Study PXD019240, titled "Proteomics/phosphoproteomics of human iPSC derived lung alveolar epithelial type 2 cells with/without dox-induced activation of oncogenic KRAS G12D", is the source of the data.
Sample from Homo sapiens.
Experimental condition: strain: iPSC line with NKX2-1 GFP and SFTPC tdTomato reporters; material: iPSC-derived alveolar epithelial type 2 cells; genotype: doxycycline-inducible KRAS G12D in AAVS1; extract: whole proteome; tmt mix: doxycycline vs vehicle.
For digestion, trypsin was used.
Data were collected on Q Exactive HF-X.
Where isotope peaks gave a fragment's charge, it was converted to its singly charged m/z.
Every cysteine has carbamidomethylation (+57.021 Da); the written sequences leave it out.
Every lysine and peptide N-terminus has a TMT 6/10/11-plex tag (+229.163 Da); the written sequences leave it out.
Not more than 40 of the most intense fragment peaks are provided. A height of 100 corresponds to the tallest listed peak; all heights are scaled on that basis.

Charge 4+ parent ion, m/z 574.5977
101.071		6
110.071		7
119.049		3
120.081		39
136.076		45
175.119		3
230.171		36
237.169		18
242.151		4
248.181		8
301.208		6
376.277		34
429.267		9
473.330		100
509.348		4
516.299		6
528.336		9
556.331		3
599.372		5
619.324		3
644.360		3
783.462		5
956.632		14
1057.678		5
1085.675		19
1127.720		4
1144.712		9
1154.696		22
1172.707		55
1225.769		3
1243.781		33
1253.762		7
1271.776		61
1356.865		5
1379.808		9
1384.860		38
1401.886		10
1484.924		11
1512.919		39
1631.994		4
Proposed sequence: AQVAKESVLQFYPK - 0.99
Modifications: only the fixed ones
Matched intensity: 90%
Bond coverage: 12 of 13
Taxon: Homo sapiens
Neutral mass: 2294.362 Da
Stretches of unproven order: F11-Y12
Assignments: 101.071 imm Q, 120.081 imm F, 136.076 imm Y, 230.171 intact tag, 237.169 y_2 2+, 242.151 internal LQ, 301.208 b_1, 376.277 y_1, 429.267 b_2, 473.330 y_2, 528.336 b_3, 599.372 b_4, 783.462 y_4, 956.632 b_5, 1057.678 a_6, 1085.675 b_6, 1144.712 a_7, 1154.696 b_7-H2O, 1172.707 b_7, 1243.781 a_8, 1253.762 b_8-H2O, 1271.776 b_8, 1356.865 a_9, 1384.860 b_9, 1484.924 a_10, 1512.919 b_10